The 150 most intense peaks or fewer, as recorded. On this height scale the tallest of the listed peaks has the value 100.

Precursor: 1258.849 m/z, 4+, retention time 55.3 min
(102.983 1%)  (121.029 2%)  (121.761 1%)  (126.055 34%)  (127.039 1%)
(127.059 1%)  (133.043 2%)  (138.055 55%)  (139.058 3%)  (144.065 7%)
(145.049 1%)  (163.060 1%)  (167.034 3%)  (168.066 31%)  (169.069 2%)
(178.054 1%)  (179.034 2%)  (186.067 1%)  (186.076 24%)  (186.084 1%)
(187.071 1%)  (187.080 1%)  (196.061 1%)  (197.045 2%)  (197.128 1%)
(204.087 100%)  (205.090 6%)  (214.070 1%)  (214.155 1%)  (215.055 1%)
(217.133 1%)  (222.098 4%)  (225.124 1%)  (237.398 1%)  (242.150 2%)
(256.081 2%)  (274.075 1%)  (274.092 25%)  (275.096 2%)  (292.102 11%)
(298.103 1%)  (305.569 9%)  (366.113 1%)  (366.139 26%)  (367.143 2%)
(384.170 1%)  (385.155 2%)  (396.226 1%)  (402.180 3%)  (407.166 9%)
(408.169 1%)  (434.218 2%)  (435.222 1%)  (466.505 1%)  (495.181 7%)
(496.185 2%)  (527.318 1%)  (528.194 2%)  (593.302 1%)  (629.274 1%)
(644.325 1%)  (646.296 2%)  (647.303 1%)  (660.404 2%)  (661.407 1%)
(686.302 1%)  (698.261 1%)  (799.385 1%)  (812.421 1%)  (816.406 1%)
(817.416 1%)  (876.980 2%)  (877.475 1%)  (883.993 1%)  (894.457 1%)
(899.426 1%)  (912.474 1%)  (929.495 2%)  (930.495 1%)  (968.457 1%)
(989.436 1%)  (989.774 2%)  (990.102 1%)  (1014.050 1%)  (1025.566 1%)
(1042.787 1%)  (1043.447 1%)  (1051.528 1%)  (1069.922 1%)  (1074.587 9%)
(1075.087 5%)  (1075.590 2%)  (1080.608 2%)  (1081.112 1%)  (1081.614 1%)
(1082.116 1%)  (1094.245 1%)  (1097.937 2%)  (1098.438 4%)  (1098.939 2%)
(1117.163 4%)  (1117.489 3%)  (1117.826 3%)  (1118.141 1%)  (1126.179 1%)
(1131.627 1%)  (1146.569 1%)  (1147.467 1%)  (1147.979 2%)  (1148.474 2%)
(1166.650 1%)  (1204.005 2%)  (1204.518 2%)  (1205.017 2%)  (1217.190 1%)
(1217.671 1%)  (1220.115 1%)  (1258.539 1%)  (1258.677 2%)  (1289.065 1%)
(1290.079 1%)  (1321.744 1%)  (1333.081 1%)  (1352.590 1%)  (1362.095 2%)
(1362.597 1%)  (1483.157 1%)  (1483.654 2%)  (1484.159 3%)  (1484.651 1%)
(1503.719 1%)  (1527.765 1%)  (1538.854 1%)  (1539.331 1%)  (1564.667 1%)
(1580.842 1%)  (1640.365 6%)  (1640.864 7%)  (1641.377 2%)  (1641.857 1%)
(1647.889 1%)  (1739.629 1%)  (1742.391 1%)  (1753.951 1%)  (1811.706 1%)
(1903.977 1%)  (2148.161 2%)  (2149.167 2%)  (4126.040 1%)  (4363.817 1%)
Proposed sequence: not identified

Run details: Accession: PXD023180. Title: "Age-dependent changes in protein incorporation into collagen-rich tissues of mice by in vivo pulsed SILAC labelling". Material from Mus musculus was analysed. Conditions of this sample: treatment: pulsed SILAC heavy lysine diet. Enzymatic digestion was performed using trypsin. MS2 fragmentation method: HCD.